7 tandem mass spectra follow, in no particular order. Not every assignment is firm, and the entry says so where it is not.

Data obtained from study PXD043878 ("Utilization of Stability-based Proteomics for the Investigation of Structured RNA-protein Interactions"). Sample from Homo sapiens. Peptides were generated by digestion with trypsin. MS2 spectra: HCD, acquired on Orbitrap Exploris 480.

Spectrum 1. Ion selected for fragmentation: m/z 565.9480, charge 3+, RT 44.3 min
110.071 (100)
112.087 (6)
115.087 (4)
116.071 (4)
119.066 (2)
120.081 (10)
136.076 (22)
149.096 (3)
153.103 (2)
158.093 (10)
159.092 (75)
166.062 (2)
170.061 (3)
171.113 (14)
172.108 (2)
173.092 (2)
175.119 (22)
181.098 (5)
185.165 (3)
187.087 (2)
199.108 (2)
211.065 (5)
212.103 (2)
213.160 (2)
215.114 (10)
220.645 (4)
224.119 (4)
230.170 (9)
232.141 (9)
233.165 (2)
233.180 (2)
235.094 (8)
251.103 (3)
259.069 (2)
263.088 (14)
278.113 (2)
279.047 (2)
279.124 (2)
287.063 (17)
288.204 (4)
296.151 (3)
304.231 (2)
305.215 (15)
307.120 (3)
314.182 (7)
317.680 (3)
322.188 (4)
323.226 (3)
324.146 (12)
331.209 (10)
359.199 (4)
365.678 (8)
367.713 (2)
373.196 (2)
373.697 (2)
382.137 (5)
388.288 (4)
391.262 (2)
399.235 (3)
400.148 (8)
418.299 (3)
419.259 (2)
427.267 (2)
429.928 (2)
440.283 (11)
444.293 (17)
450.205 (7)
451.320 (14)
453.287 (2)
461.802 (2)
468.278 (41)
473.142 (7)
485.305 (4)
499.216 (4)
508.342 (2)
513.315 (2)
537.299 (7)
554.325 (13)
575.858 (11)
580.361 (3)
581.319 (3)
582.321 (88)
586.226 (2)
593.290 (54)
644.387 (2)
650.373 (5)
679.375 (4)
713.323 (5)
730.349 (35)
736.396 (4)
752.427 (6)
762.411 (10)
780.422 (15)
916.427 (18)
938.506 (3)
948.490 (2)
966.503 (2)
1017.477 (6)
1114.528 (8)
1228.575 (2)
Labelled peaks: 175.119 -> y1, 232.141 -> y2, 331.209 -> y3, 444.293 -> y4, 593.290 -> y5, 730.349 -> y6, 365.678 -> y6^2, 916.427 -> y7, 1017.477 -> y8, 1114.528 -> y9, 1228.575 -> y10, 468.278 -> b1, 582.321 -> b2, 679.375 -> b3, 780.422 -> b4, 966.503 -> b5, 158.093 -> y1-17, 215.114 -> y2-17, 314.182 -> y3-17, 427.267 -> y4-17, 713.323 -> y6-17, 450.205 -> y7-17^2, 762.411 -> b4-18, 948.490 -> b5-18, 440.283 -> a1, 554.325 -> a2, 752.427 -> a4, 938.506 -> a5, 171.113 -> internal-PT-28, 181.098 -> internal-PT-18, 185.165 -> internal-IV-28, 199.108 -> internal-PT, 212.103 -> internal-NP, 213.160 -> internal-IV, 235.094 -> internal-C[Methylthio]I-28, 259.069 -> internal-HC[Methylthio]-28, 263.088 -> internal-C[Methylthio]I, 287.063 -> internal-HC[Methylthio], 296.151 -> internal-WH-28, 324.146 -> internal-WH, 400.148 -> internal-HC[Methylthio]I, 473.142 -> internal-WHC[Methylthio], 499.216 -> internal-HC[Methylthio]IV, 586.226 -> internal-WHC[Methylthio]I, 110.071 -> imm. H, 112.087 -> imm. R-17, 136.076 -> imm. Y, 159.092 -> imm. W, 305.215 -> whole tag
Peptide call: [TMTpro]-YNPTWHC[Methylthio]IVGR
P(correct): 0.99

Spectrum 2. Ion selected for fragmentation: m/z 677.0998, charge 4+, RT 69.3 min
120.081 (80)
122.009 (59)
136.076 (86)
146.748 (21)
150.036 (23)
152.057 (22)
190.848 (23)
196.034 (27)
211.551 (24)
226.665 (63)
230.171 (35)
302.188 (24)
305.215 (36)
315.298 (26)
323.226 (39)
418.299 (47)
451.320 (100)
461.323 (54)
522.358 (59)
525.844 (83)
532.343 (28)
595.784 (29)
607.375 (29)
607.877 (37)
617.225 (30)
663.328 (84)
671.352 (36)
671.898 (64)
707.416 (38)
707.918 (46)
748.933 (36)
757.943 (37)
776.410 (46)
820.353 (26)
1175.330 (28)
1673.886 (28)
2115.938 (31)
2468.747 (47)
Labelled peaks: 451.320 -> y1, 522.358 -> y2, 671.352 -> y3, 820.353 -> y4, 418.299 -> b1, 461.323 -> b3^2, 525.844 -> b4^2, 607.375 -> b5^2, 671.898 -> b6^2, 707.416 -> b7^2, 757.943 -> b8^2, 748.933 -> b8-18^2, 136.076 -> imm. Y, 305.215 -> whole tag, 607.877 -> b5^2 isotope, 707.918 -> b7^2 isotope
Peptide call: [TMTpro]-LAK[TMTpro]EYEATLEEC[Methylthio]C[Methylthio]AK[TMTpro]
P(correct): 0.99

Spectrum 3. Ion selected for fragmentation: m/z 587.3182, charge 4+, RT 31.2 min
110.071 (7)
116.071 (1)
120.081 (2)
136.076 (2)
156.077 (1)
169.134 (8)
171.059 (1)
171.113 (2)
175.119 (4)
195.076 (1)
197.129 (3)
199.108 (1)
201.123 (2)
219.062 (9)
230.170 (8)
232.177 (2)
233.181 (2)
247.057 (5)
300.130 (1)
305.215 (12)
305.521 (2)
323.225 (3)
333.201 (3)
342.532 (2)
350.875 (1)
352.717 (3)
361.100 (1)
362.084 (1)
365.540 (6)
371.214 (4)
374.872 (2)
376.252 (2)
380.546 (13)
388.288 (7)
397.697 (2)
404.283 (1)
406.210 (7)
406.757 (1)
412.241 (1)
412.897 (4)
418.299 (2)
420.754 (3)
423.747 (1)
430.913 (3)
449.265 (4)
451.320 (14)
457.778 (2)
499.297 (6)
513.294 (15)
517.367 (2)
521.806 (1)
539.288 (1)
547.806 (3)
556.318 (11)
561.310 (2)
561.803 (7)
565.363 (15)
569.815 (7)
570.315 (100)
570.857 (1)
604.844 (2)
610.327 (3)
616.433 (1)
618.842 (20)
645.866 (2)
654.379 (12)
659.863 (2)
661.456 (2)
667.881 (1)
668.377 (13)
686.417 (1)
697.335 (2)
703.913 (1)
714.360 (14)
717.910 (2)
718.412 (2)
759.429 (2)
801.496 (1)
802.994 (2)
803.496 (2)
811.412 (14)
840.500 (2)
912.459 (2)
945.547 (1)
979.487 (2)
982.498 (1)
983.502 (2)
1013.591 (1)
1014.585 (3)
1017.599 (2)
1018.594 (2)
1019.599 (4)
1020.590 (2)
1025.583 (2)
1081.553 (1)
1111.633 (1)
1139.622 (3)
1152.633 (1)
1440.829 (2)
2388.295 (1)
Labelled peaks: 451.320 -> y1, 565.363 -> y2, 714.360 -> y3, 811.412 -> y4, 406.210 -> y4^2, 912.459 -> y5, 840.500 -> b4, 420.754 -> b4^2, 449.265 -> b5^2, 1025.583 -> b6, 513.294 -> b6^2, 342.532 -> b6^3, 1139.622 -> b7, 570.315 -> b7^2, 380.546 -> b7^3, 618.842 -> b8^2, 412.897 -> b8^3, 668.377 -> b9^2, 717.910 -> b10^2, 697.335 -> y3-17, 397.697 -> y4-17^2, 686.417 -> b3-17, 412.241 -> b4-17^2, 561.310 -> b7-18^2, 561.803 -> b7-17^2, 610.327 -> b8-17^2, 659.863 -> b9-17^2, 759.429 -> b11-18^2, 1111.633 -> a7, 169.134 -> internal-PV-28, 171.113 -> internal-TP-28, 197.129 -> internal-PV, 199.108 -> internal-TP, 201.123 -> internal-VT, 219.062 -> internal-PC[Methylthio]-28, 247.057 -> internal-PC[Methylthio], 300.130 -> internal-GQN, 361.100 -> internal-PC[Methylthio]N, 110.071 -> imm. H, 305.215 -> whole tag, 718.412 -> b10^2 isotope
Peptide call: [TMTpro]-RELHGQNPVVTPC[Methylthio]NK[TMTpro]
P(correct): 0.99

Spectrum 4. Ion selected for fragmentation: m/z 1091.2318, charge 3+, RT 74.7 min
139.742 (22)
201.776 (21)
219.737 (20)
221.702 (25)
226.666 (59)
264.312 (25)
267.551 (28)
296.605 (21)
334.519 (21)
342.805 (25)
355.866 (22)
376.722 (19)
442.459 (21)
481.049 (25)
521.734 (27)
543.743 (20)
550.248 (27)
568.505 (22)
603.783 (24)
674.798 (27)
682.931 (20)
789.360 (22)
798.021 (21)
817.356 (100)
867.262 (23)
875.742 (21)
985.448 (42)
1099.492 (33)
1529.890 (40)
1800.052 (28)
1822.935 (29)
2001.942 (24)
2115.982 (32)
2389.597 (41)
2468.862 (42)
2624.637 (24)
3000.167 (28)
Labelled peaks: 817.356 -> b4, 985.448 -> b6, 1099.492 -> b8, 789.360 -> a4
Peptide call: [TMTpro]-FSC[Methylthio]EPAGGLTSLTEPPK[TMTpro]GPGFGVQAGL
P(correct): 0.60

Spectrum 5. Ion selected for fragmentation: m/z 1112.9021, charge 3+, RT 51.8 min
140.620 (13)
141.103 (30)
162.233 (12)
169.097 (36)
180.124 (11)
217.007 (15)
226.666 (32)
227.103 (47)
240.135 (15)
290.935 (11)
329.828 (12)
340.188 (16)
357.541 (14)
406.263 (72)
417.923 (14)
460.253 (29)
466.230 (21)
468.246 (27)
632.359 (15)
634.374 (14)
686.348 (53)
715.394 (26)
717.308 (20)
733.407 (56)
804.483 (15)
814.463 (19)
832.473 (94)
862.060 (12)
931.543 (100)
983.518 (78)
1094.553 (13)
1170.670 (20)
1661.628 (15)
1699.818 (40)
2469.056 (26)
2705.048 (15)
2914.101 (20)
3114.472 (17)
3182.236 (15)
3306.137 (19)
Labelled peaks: 460.253 -> y4, 686.348 -> y6, 983.518 -> y9, 1699.818 -> y16, 406.263 -> b1, 632.359 -> b3, 733.407 -> b4, 832.473 -> b5, 931.543 -> b6, 1170.670 -> b9, 1094.553 -> y10-17, 715.394 -> b4-18, 814.463 -> b5-18, 804.483 -> a5, 141.103 -> internal-PA-28, 169.097 -> internal-PA, 227.103 -> internal-PE, 240.135 -> internal-PAA, 340.188 -> internal-PEL, 466.230 -> internal-PAAPE, 468.246 -> internal-PELQ
Peptide call: [TMTpro]-TPETVVPAAPELQPSTSTDQPVTPEPTSR
P(correct): 0.90

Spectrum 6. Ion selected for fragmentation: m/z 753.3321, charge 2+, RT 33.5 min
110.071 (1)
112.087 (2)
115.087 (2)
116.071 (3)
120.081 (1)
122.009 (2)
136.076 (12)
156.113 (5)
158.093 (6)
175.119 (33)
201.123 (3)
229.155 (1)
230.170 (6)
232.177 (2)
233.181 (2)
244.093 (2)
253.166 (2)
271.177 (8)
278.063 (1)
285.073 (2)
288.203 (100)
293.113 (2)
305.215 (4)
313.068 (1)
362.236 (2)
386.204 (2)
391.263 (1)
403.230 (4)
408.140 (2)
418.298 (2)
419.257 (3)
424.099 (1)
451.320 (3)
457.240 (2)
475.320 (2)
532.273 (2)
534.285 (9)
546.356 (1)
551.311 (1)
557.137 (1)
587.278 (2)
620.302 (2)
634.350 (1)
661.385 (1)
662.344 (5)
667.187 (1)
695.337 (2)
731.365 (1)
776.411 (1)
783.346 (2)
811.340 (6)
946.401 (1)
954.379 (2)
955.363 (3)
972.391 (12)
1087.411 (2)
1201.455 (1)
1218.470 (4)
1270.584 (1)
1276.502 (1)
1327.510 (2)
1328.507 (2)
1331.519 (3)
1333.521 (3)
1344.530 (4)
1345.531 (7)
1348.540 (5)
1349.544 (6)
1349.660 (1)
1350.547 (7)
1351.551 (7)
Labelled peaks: 175.119 -> y1, 288.203 -> y2, 403.230 -> y3, 532.273 -> y4, 695.337 -> y5, 972.391 -> y7, 1087.411 -> y8, 419.257 -> b1, 534.285 -> b2, 662.344 -> b3, 811.340 -> b4, 1218.470 -> b7, 158.093 -> y1-17, 271.177 -> y2-17, 386.204 -> y3-17, 954.379 -> y7-18, 955.363 -> y7-17, 1201.455 -> b7-17, 391.263 -> a1, 634.350 -> a3, 783.346 -> a4, 244.093 -> internal-DQ, 278.063 -> internal-QC[Methylthio], 285.073 -> internal-C[Methylthio]Y-28, 293.113 -> internal-YE, 313.068 -> internal-C[Methylthio]Y, 408.140 -> internal-YED, 557.137 -> internal-C[Methylthio]YED, 112.087 -> imm. R-17, 136.076 -> imm. Y, 305.215 -> whole tag
Peptide call: [TMTpro]-NDQC[Methylthio]YEDIR
P(correct): 0.99

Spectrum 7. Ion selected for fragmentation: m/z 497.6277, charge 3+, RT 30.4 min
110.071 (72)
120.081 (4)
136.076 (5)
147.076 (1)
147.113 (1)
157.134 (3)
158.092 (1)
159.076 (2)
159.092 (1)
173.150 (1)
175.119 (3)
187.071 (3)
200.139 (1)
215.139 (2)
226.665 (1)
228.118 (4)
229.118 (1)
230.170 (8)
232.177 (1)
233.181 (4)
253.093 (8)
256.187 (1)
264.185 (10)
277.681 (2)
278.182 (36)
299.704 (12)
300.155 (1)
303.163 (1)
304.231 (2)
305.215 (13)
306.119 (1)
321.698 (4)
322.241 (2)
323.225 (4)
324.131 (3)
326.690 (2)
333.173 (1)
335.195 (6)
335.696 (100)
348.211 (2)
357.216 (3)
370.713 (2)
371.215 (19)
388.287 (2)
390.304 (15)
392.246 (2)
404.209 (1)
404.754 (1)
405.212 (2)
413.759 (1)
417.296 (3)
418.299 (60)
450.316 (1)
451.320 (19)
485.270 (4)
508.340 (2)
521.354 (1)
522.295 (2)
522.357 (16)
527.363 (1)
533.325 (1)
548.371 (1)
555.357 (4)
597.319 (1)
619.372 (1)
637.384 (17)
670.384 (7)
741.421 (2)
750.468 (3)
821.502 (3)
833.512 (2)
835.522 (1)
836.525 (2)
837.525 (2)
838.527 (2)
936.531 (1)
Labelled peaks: 451.320 -> y1, 522.357 -> y2, 637.384 -> y3, 750.468 -> y4, 821.502 -> y5, 936.531 -> y6, 418.299 -> b1, 555.357 -> b2, 278.182 -> b2^2, 670.384 -> b3, 335.696 -> b3^2, 741.421 -> b4, 371.215 -> b4^2, 485.270 -> b6^2, 619.372 -> y3-18, 326.690 -> b3-18^2, 390.304 -> a1, 527.363 -> a2, 159.076 -> internal-DA-28, 187.071 -> internal-DA, 229.118 -> internal-LD, 253.093 -> internal-HD, 300.155 -> internal-DAL, 324.131 -> internal-HDA, 110.071 -> imm. H, 305.215 -> whole tag
Peptide call: [TMTpro]-LHDALDAK[TMTpro]
P(correct): 0.99